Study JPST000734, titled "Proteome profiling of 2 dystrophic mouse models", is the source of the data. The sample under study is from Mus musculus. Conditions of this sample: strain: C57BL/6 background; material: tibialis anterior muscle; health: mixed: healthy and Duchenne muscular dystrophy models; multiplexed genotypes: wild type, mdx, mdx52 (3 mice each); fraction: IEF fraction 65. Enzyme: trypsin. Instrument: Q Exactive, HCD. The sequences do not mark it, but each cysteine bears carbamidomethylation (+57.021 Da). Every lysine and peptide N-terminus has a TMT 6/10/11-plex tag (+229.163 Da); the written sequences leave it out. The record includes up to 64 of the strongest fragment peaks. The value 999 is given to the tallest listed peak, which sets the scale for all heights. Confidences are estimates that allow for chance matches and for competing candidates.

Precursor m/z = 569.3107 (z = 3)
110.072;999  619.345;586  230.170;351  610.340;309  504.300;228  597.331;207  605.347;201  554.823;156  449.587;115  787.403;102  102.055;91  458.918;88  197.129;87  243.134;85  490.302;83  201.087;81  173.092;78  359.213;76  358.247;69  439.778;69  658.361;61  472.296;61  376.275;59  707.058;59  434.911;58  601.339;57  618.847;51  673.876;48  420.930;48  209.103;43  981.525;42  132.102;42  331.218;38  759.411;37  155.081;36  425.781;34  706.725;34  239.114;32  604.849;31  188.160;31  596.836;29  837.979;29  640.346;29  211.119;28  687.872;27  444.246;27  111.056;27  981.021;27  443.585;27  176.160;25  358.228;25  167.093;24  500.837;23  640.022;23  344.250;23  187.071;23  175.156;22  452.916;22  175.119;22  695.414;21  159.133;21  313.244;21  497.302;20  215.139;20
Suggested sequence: QKYEETHAEL
Confidence: confident, 99%
PTMs: only the fixed ones; Monoisotopic mass: 1704.9088 Da; Bond coverage: 7 of 9; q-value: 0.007; Observed mass: 1704.910 Da
Peak labels: {"immonium H": 110.072, "b(6)++": 619.345, "whole tag": 230.170, "b(6)-H2O++": 610.340, "b(4)++": 504.300, "immonium E": 102.055, "y(2)-H2O": 243.134, "internal-AE": 201.087, "internal-AE-CO": 173.092, "b(2)++": 358.247, "b(3)++": 439.778, "internal-HA": 209.103, "y(1)": 132.102, "internal-TH": 239.114, "internal-TH-CO": 211.119, "b(7)++": 687.872, "b(1)": 358.228}